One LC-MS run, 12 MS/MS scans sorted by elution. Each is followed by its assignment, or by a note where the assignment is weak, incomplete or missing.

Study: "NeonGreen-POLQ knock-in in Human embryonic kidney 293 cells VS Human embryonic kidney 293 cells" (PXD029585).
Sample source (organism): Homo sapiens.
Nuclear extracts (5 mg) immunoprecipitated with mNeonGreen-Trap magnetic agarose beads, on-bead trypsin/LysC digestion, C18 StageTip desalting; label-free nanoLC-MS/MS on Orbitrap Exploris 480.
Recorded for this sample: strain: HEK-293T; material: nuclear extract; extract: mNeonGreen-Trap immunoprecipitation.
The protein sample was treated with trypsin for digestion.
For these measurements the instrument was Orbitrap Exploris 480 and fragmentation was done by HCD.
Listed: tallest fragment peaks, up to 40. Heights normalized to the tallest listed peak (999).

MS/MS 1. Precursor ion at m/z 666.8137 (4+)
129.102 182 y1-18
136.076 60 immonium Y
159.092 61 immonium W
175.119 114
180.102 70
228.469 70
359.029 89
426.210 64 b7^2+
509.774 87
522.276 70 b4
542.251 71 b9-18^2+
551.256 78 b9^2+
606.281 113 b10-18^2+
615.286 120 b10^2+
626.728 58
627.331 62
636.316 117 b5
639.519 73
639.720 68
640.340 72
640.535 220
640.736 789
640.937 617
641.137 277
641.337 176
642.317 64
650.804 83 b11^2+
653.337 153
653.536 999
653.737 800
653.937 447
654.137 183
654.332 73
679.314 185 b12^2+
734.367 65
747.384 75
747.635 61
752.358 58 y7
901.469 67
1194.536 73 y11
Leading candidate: RVEHNQSYSQAGIT(-18.01)ETEWTSGSSK (confidence 0.10); else RVEHNQSYSQAGITET(-18.01)EWTSGSSK (confidence 0.10); else RVEHNQSYSQAGITETE(-18.01)WTSGSSK (confidence 0.05); else RVEHNQSYSQAGITE(-18.01)TEWTSGSSK (confidence 0.05)
Positional isomers that this scan does not fully resolve.

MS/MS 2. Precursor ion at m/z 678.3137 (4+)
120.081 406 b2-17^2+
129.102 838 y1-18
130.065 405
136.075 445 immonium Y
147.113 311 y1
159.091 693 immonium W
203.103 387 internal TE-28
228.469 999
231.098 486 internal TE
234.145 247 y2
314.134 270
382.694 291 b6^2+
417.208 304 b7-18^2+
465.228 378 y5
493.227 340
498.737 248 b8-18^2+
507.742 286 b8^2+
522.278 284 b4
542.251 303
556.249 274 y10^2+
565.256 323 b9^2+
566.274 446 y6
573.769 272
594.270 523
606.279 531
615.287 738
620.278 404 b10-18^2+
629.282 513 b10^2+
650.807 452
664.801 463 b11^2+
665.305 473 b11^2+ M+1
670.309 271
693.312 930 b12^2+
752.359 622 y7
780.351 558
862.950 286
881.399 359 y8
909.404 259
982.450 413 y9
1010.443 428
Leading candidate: RVEHNQSYS(+27.99)QAGITETEWTSGSSK (confidence 0.80); else RVEHNQS(+27.99)YSQAGITETEWTSGSSK (confidence 0.10)
Positional isomers that this scan does not fully resolve.

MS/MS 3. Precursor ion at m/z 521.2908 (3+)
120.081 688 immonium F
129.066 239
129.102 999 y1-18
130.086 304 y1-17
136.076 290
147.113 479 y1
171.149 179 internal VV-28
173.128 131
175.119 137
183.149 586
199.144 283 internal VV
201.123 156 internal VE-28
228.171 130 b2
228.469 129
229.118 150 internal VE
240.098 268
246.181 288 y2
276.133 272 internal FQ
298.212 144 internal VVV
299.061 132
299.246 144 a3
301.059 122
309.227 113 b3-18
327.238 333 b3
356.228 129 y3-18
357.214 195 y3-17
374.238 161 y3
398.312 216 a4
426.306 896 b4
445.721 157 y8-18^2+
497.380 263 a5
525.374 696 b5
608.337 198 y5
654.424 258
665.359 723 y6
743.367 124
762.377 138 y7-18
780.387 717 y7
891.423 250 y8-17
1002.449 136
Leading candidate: KVVVVEQN(+0.98)GSFQVK (confidence 0.99)
Modified residues: deamidation on N8 | Stretches of unproven order: K1-V2, E6-Q7, S10-F11

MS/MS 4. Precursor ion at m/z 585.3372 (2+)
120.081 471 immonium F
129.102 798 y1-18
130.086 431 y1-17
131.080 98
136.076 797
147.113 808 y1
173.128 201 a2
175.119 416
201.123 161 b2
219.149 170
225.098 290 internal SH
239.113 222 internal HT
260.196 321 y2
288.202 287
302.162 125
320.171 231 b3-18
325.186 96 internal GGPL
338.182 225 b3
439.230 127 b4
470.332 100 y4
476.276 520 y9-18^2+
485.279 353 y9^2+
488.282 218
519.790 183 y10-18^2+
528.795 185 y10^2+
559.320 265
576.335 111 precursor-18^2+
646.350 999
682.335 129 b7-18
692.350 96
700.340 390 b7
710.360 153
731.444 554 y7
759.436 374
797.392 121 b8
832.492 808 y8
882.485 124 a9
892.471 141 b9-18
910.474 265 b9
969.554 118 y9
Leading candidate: LSHTFGGPLLK (confidence 0.99)
Modified residues: none | Stretches of unproven order: F5-G7

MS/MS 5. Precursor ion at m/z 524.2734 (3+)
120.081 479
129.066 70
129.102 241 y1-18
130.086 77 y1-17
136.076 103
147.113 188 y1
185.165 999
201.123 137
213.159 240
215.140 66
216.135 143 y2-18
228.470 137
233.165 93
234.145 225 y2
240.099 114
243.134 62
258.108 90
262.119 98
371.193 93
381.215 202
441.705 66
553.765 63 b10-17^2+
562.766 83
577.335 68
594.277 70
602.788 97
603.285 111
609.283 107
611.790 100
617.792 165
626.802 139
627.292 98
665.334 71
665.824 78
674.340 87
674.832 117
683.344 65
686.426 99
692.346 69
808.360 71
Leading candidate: QGLRHNTTSQNVSK isolated at M+1 (confidence 0.50); else QGLRHN(+0.98)TTSQNVSK (confidence 0.05)
The 1 Da shift has two readings: isotope or deamidation.

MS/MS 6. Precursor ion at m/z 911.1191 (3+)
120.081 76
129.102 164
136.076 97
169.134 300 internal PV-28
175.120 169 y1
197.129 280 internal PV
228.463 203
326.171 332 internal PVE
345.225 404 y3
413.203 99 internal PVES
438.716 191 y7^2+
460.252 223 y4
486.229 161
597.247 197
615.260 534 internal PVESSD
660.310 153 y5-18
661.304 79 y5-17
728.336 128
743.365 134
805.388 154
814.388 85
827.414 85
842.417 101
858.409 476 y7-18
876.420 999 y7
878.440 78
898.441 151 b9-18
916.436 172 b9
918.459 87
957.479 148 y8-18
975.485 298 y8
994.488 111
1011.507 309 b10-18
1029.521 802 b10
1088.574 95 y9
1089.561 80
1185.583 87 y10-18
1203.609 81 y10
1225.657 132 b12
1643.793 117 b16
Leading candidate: TKVENGEGTIPVESSDIVPTW(+31.99)DGIR (confidence 0.40)

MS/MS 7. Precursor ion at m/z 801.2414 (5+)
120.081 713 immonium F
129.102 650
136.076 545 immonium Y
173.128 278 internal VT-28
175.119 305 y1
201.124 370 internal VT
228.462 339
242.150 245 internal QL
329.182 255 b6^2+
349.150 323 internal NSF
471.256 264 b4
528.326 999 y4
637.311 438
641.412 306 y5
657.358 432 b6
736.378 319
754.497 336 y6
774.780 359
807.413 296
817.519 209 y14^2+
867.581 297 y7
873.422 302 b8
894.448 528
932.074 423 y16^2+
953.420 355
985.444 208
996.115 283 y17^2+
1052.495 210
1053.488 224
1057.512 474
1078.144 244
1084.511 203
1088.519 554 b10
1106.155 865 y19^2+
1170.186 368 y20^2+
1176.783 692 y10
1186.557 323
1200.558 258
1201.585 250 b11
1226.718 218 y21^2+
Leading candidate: KNEVSVTDSQLNSFLQGYQTQETVKPVILLIPQKR isolated at M+1 (confidence 0.98)
Modified residues: none | Stretches of unproven order: K1-V4, S5-V6, T7-D8, S9-Q10, N12-F14, G17-Y18, T20-Q21, E22-K25, P26-I28, P32-K34

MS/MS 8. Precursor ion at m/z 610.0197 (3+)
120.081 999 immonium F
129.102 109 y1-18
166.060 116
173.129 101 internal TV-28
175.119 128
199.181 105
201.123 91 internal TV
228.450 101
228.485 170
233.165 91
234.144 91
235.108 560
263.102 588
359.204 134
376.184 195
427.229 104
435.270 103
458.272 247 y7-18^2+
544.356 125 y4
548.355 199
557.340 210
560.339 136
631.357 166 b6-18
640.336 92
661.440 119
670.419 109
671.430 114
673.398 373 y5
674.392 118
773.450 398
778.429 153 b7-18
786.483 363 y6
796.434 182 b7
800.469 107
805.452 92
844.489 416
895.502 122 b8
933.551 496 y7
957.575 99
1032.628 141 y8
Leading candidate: PHTVLTFVFLEQLRK (confidence 0.90)
Modified residues: none | Stretches of unproven order: P1-F7, Q12-K15

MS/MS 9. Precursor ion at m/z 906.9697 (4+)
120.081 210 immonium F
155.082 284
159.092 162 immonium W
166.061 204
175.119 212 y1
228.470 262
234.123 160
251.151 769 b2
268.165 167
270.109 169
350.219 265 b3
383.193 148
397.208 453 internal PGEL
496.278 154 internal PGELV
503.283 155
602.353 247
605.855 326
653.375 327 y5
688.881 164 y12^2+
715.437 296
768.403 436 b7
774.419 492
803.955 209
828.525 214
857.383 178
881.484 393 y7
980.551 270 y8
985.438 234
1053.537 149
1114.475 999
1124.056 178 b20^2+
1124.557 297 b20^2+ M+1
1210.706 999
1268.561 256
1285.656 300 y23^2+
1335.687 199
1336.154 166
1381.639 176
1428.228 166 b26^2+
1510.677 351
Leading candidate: LHVGDFVWVAQETNPRDPANPGELVLDHIVER isolated at M+2 (confidence 0.90)
Modified residues: none | Stretches of unproven order: L1-H2, G4-V7, W8-V9, A10-N20, P21-L24, H28-E31

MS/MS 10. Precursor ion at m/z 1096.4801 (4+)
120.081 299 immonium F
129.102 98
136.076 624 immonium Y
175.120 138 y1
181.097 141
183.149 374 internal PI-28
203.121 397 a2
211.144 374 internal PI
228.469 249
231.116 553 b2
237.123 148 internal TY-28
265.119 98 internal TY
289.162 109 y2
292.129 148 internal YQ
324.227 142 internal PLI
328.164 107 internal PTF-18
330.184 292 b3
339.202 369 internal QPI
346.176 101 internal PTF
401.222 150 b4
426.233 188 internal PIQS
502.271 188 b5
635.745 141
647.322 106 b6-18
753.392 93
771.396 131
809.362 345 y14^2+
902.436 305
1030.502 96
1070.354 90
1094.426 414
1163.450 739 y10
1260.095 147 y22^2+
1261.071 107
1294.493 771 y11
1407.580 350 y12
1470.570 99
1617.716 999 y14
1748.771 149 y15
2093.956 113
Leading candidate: MVVATYTCDQCGAETYQPIQSPTFMPLIMCP(+15.99)S(-18.01)QECQTNR (confidence 0.15); else MVVATYTCDQCGAETYQPIQSPTFMPLIM(+15.99)CPS(-18.01)QECQTNR (confidence 0.10); else MVVATYTCDQCGAETYQPIQSPTFMPLIM(+15.99)CPSQECQT(-18.01)NR (confidence 0.10)
Positional isomers that this scan does not fully resolve.

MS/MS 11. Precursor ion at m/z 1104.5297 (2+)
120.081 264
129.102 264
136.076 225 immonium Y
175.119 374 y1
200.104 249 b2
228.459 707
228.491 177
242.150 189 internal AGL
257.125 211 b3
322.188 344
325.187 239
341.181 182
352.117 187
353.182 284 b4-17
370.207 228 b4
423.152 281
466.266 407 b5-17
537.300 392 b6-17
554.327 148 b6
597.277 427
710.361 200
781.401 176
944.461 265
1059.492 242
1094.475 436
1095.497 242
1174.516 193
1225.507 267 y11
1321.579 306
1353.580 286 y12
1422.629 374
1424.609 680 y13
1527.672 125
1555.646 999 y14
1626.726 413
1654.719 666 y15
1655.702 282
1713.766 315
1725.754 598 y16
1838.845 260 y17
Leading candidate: QAGLLAVMAQM(+15.99)GCYVPAE(-18.01)VCR (confidence 0.40); else QAGLLAVMAQMGCYVP(+15.99)AE(-18.01)VCR (confidence 0.40)
Positional isomers that this scan does not fully resolve.

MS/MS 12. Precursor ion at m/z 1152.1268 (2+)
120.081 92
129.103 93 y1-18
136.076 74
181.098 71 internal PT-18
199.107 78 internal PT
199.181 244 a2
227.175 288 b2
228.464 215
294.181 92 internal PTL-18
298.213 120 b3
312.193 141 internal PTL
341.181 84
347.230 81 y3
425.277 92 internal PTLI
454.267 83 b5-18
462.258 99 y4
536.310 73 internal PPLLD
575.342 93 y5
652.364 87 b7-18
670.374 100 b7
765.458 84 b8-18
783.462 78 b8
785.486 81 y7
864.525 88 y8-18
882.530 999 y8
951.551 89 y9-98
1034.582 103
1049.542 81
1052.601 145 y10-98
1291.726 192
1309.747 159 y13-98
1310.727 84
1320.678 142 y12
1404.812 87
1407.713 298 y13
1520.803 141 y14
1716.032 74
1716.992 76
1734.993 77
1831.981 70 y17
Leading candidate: LIASSPTLISGITS(+79.97)PPLLDSIK (confidence 0.99)
Modified residues: phosphorylation on S14 | Stretches of unproven order: P6-T7, G11-S14, P16-L17, S20-K22